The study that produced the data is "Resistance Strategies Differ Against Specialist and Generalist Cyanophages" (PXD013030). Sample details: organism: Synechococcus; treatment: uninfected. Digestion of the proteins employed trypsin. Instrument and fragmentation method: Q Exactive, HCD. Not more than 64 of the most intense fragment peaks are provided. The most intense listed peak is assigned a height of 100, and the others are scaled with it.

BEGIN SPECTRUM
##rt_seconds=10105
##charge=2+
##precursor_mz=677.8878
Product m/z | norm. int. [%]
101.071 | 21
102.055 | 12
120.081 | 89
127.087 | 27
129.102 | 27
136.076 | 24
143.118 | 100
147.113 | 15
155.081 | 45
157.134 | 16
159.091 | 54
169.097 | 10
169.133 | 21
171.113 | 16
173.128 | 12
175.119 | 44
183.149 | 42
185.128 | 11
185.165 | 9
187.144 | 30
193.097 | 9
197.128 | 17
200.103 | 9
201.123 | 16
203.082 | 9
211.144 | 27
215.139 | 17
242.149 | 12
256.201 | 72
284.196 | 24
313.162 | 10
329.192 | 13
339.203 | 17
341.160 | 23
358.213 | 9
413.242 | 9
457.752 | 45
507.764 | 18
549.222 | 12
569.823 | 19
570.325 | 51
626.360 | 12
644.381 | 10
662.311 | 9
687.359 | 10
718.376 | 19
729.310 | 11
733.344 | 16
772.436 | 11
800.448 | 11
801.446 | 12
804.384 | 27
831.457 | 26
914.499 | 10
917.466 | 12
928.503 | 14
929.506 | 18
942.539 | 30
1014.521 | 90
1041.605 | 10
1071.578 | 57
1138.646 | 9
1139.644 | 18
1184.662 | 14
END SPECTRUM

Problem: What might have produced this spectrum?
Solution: [+57.0215]-ILEGLQLQLDR [0.85]

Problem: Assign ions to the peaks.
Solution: a1 (143.118), a2 (256.201), y9 (1071.578), y1 (175.119), y8 (942.539), b2 (284.196), Q immonium (101.071), b1 (171.113), y10 (1184.662), y5-18 (626.360), E immonium (102.055), y6 (772.436), b3 (413.242)

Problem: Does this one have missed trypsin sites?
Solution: No, none.